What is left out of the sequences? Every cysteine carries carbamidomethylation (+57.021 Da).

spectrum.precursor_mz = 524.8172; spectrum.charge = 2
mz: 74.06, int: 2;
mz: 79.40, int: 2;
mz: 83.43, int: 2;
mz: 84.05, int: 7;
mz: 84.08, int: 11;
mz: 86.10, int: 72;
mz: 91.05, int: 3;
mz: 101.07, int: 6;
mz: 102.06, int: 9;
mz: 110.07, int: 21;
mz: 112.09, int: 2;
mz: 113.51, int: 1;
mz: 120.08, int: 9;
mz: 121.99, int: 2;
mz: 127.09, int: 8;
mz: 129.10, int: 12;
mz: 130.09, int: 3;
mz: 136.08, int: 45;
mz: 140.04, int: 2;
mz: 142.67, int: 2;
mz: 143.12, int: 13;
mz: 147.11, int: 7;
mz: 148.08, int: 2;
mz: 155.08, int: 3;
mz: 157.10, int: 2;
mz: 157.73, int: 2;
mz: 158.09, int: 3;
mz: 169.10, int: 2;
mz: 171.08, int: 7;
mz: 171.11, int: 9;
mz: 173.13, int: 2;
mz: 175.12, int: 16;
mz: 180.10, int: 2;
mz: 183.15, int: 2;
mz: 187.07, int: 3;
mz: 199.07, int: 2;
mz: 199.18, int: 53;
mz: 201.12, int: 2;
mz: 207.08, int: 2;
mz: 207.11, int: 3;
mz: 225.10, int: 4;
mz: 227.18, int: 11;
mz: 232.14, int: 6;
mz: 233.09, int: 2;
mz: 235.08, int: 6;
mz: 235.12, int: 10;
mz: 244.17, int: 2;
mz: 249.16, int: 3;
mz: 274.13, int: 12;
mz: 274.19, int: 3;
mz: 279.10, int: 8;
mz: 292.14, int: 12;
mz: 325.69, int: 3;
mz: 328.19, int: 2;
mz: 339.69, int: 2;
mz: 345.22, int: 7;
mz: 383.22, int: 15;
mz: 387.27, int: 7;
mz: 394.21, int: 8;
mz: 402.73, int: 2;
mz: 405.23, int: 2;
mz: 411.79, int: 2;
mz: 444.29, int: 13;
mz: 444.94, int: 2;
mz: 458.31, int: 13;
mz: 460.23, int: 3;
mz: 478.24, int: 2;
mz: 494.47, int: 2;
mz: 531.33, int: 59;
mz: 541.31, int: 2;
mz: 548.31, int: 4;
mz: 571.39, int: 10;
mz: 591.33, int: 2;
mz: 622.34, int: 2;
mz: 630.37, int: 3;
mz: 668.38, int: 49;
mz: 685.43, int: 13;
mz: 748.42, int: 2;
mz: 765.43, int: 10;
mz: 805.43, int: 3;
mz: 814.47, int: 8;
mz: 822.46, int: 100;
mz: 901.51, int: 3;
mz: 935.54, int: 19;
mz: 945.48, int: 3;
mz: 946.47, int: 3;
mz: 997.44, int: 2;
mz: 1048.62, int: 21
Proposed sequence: LIGPHSVIGR
Chance of being right: 99%
PTMs: none
Elemental formula: C47H81N15O12
Explained intensity: 65%
Bond coverage: 9 of 9
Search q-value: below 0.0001
Protein: Superoxide dismutase [Cu-Zn] (BJF96_g5257, A0A2J8E0L2)
Protein positions: 107-116
Organism: Verticillium dahliae
Order not fixed by the main ion series: none
What each peak is:
mz,ion
175.12,y1
232.14,y2
345.22,y3
444.29,y4
531.33,y5
668.38,y6
765.43,y7
383.22,y7++
822.46,y8
935.54,y9
227.18,b2
158.09,y1-NH3
325.69,y6-H2O++
805.43,y8-NH3
402.73,y8-H2O++
199.18,a2
1048.62,prec
127.09,internal GP-CO
143.12,internal IG-CO
155.08,internal GP
171.11,internal IG
225.10,internal HS
235.12,internal PH
292.14,internal GPH
405.23,internal IGPH
86.10,imm(L/I)
110.07,imm(H)
112.09,imm(R-NH3)

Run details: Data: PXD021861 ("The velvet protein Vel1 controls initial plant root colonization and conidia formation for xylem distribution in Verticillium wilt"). The sample was taken from Verticillium dahliae JR2. Recorded for this sample: strain: JR2; material: mycelium; medium: potato dextrose medium; time: 72 h growth; extract: GFP-Trap affinity pull-down. The digestion used trypsin. The instrument in this experiment was Q Exactive HF. Where isotope peaks gave a fragment's charge, it was converted to its singly charged m/z.